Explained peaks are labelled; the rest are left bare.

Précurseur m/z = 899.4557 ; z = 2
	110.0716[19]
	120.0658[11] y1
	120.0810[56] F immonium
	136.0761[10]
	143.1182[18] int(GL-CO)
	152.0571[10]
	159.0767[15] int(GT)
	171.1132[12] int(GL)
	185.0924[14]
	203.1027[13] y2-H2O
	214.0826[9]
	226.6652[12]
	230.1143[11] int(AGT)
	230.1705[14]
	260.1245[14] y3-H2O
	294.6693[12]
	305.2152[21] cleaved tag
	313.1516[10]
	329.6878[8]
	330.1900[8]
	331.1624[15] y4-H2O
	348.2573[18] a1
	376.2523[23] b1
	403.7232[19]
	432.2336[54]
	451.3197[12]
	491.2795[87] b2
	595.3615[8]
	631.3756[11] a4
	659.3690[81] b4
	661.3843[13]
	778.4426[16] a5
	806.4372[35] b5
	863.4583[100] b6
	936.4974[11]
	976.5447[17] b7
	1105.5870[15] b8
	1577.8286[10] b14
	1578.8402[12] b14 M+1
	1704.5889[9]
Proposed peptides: {"[TMTpro]-ADPAFGLESSGIAGTT": 0.99}
Formula: C72[13C]7H125N17[15N]2O28
Monoisotopic mass: 1796.9117 Da
Source protein: SWI/SNF complex subunit SMARCC2 (SMARCC2, Q8TAQ2)
Species: Homo sapiens
Measured neutral mass: 1796.897 Da

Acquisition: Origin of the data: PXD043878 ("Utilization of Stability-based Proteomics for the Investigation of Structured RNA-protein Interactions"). The material is from Homo sapiens. Experimental condition: strain: LNCaP; material: nuclear lysate. Digested with trypsin. Peptides were fragmented with HCD and the spectra were recorded on Orbitrap Exploris 480.